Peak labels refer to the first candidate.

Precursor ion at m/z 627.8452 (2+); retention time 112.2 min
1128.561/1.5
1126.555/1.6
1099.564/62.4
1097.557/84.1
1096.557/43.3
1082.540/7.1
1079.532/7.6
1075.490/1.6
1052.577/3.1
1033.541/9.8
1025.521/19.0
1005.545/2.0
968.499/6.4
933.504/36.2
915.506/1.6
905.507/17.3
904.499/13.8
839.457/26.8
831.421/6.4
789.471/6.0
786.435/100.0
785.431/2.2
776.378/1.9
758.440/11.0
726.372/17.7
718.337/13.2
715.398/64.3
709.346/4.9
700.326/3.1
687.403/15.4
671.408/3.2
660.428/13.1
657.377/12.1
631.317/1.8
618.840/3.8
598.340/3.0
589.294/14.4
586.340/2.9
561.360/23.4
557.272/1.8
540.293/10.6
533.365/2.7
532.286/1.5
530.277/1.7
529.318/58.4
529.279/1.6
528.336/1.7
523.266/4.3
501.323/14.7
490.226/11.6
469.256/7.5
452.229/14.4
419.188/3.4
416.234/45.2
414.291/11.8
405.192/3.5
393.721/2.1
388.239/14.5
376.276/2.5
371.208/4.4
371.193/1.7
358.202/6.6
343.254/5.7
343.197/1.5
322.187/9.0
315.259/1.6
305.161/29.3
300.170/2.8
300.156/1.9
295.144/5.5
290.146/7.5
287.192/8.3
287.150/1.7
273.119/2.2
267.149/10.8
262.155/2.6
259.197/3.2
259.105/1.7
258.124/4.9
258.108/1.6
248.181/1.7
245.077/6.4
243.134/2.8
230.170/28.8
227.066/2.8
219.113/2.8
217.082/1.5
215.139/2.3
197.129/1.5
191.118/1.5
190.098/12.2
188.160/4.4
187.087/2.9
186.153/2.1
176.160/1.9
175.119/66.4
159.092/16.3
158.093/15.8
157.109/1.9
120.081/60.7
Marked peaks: 175.119 [y1+], 322.187 [y2+], 469.256 [y3+], 540.293 [y4+], 726.372 [y5+], 839.457 [y6+], 968.499 [y7+], 287.192 [b1+], 416.234 [b2+], 529.318 [b3+], 715.398 [b4+], 786.435 [b5+], 933.504 [b6+], 157.109 [y1-H2O+], 158.093 [y1-NH3+], 305.161 [y2-NH3+], 452.229 [y3-NH3+], 523.266 [y4-NH3+], 709.346 [y5-NH3+], 259.197 [a1+], 388.239 [a2+], 501.323 [a3+], 687.403 [a4+], 758.440 [a5+], 905.507 [a6+], 618.840 [precursor-H2O++], 191.118 [AF-CO internal], 215.139 [EI-CO internal], 219.113 [AF internal], 243.134 [EI internal], 258.124 [WA internal], 267.149 [FF-CO internal], 295.144 [FF internal], 300.170 [IW internal], 371.208 [IWA internal], 405.192 [WAF internal], 120.081 [F immonium], 159.092 [W immonium], 230.170 [whole tag]
Suggested sequence: (+229.16)-GEIWAFFR, 0.99
Modifications: a TMT 6/10/11-plex tag on the N-terminus | Chemical formula: C59[13C]4H88N13[15N]O13 | Calculated monoisotopic mass: 1253.6760 Da | Mass error: -0.1 ppm | Share of listed intensity explained: 61% | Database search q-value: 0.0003 | Protein: Leucokinin (Lk, P81829) | Protein positions: 90-97 | Protein's organism: Drosophila melanogaster | Stretches of unproven order: none

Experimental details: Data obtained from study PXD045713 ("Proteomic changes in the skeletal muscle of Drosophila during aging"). Species: Drosophila melanogaster. The sample: run type: fraction series; strain: w1118; material: thorax (skeletal muscle), male; mixed conditions: age 1 week and 8 weeks; fraction: 13. Peptides were generated by digestion with trypsin. Fragment spectra were generated by HCD and measured on Orbitrap Fusion.